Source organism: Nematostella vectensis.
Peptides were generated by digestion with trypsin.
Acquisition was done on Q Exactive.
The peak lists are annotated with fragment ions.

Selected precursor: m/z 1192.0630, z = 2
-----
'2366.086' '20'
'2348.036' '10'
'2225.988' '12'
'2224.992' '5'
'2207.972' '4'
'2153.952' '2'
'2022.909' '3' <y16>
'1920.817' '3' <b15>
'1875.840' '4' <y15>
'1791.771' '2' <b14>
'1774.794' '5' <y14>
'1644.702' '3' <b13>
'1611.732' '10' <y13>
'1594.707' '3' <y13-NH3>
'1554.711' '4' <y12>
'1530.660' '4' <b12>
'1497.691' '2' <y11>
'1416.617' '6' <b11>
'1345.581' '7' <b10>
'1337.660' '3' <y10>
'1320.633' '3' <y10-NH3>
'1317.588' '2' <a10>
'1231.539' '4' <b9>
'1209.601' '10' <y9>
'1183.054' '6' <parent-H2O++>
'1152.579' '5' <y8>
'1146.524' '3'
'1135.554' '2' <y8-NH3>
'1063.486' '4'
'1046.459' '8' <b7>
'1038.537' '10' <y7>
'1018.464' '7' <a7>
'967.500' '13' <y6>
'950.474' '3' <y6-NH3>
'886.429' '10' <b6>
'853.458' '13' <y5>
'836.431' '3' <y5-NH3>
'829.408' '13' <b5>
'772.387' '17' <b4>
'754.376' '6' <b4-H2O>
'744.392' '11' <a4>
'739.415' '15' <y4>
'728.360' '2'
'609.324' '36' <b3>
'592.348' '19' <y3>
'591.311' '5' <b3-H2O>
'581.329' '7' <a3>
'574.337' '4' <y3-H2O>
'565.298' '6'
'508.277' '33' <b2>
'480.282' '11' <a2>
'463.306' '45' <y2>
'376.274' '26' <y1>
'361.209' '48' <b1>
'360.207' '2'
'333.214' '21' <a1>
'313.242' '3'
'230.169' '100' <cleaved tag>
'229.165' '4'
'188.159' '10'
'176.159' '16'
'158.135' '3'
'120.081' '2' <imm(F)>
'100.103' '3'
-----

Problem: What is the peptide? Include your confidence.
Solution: [+229.1629]-MFTYGGC[+57.0215]QGNANNFESK[+229.1629] (confidence 99%)